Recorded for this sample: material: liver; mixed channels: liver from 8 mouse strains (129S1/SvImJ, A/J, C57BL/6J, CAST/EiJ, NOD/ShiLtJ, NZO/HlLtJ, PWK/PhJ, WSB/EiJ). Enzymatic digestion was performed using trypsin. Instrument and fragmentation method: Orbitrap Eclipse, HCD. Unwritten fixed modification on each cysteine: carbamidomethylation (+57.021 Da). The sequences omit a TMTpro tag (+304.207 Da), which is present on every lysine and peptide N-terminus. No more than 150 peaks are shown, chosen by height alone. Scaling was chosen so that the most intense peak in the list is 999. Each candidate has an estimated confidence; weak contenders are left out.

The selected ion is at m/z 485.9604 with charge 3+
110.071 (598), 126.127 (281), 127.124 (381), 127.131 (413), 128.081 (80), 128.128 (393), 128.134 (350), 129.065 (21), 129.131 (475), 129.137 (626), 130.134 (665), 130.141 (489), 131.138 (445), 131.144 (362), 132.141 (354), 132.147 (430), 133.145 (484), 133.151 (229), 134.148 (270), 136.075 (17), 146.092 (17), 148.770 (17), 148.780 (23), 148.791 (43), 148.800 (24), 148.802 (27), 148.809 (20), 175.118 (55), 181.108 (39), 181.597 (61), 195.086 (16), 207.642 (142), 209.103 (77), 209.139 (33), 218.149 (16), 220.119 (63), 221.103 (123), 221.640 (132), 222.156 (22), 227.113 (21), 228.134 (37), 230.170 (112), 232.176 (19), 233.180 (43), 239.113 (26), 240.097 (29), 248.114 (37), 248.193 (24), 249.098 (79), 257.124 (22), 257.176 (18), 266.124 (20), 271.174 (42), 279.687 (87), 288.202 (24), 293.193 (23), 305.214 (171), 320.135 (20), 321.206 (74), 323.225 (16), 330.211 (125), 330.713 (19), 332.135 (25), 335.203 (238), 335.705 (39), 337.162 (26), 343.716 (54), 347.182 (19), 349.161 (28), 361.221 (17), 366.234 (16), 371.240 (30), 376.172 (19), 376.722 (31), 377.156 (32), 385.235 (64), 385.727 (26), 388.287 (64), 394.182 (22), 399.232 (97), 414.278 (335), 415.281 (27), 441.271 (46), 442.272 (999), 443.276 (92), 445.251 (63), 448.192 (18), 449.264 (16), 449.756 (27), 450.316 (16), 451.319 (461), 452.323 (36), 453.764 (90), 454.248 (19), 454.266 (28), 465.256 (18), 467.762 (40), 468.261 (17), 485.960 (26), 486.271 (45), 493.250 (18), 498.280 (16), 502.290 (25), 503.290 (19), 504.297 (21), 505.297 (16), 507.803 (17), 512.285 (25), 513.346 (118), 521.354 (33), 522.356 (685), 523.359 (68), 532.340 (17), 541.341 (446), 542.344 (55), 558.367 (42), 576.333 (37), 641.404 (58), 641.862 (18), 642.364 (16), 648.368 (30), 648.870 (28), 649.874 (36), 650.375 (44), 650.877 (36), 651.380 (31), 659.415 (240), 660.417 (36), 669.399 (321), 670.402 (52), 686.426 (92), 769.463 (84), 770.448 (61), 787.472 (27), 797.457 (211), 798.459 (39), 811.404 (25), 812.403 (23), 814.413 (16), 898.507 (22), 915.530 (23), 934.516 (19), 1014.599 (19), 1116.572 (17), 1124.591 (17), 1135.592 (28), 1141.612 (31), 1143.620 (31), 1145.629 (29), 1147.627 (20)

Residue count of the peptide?
7 amino acid residues.

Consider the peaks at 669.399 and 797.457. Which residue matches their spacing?
Gap of 128.058 observed, consistent with residue mass 128.059 for glutamine (Q).

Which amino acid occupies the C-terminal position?
K, that is, lysine.

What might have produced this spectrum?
{"HVQQHAK": "99%"}

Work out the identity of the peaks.
110.071 → imm H
126.127 → tag reporter
127.124 → tag reporter
127.131 → tag reporter
128.128 → tag reporter
128.134 → tag reporter
129.131 → tag reporter
129.137 → tag reporter
130.134 → tag reporter
130.141 → tag reporter
131.138 → tag reporter
131.144 → tag reporter
132.141 → tag reporter
132.147 → tag reporter
133.145 → tag reporter
133.151 → tag reporter
134.148 → tag reporter
181.108 → int. HA-CO
209.103 → int. HA
221.640 → b1^2+
228.134 → int. VQ
257.124 → int. QQ
266.124 → int. QH
271.174 → b2^2+
305.214 → intact tag
330.211 → y3^2+
330.713 → y3^2+ M+1
335.203 → b3^2+
335.705 → b3^2+ M+1
337.162 → int. QHA
385.727 → y4-NH3^2+
394.182 → int. QQH
399.232 → b4^2+
414.278 → a1
415.281 → a1 M+1
442.272 → b1
443.276 → b1 M+1
449.756 → y5-NH3^2+
451.319 → y1
452.323 → y1 M+1
467.762 → b5^2+
468.261 → b5^2+ M+1
485.960 → parent^3+
493.250 → int. VQQH
507.803 → y6^2+
513.346 → a2
522.356 → y2
523.359 → y2 M+1
541.341 → b2
542.344 → b2 M+1
641.404 → a3
659.415 → y3
660.417 → y3 M+1
669.399 → b3
670.402 → b3 M+1
769.463 → y4-H2O
770.448 → y4-NH3
787.472 → y4
797.457 → b4
798.459 → b4 M+1
898.507 → y5-NH3
915.530 → y5
934.516 → b5
1014.599 → y6

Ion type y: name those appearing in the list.
y1, y2, y3, y4, y5 and y6.

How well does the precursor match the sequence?
Calculation gives m/z 485.9607, hence an error of -0.7 ppm.